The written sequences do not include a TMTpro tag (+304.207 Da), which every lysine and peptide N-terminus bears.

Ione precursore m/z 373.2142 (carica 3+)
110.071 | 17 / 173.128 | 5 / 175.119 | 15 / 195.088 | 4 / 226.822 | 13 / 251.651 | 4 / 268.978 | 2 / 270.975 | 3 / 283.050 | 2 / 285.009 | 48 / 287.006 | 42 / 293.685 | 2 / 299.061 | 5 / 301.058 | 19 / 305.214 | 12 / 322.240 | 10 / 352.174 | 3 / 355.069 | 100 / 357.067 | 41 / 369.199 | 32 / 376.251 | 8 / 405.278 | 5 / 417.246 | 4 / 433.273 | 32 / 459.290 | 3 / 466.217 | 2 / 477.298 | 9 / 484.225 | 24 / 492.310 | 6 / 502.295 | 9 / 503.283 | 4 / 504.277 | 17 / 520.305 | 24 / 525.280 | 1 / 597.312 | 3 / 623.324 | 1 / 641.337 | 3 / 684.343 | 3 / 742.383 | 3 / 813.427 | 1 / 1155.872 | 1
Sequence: ATHSIER - 90%
PTMs: only the fixed ones
Chemical formula: C41[13C]7H81N13[15N]2O15
Calculated mass: 1116.6212 Da
Cleavages seen: 5 of 6
Residues whose order the peaks leave open: I5-E6
Labelled peaks: 110.07: immonium H, 175.12: y_1, 305.21: intact tag, 376.25: b_1, 417.25: y_3, 459.29: b_2-H2O, 477.30: b_2, 504.28: y_4, 623.32: y_5-H2O, 641.34: y_5, 742.38: y_6

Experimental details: Sampled organism(s): Bdellovibrio bacteriovorus HD100. Sample conditions: strain: HD100 and K-12 MG1655; material: cell pellet; genotype: wild type; medium: Ca/HEPES buffer. Proteins were digested with trypsin. The spectra were recorded on Orbitrap Fusion Lumos.